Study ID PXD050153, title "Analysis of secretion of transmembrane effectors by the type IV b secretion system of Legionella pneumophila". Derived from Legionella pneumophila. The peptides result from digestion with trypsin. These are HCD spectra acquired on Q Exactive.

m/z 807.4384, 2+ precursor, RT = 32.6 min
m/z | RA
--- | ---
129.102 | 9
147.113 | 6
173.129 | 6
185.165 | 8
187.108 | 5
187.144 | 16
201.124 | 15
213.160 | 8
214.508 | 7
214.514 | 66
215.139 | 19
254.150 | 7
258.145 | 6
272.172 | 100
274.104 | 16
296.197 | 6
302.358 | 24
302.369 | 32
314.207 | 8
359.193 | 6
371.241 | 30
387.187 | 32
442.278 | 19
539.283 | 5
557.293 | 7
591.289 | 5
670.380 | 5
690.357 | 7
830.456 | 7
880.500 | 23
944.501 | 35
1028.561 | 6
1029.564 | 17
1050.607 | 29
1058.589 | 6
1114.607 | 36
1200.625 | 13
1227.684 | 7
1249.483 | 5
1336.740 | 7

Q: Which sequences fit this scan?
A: {"ITGDLGINQM[Oxidation]IAVPR": "99%"}

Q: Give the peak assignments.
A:
y2 +PR	272.17
y3 +V	371.24
y4 +A	442.28
y7 +QM[Oxidation]I	830.46
y8 +N	944.50
y10 +GI	1114.61
y11 +L	1227.68
b2 +IT	215.14
b4 +GD	387.19
b6 +LG	557.29
b7 +I	670.38
y8-CH4SO	880.50
y10-CH4SO	1050.61
b3-H2O	254.15
b6-H2O	539.28
a2	187.14
a4	359.19
internal-TGD	274.10

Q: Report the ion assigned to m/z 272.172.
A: m/z 272.172 is y2: the last 2 residues (PR), charge 1+.

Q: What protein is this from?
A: Type IV secretion protein IcmL (JBK99_12830, A0A378KC16), residues 250 to 264; it is shared, with other genes numbering 4.

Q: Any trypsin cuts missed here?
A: None.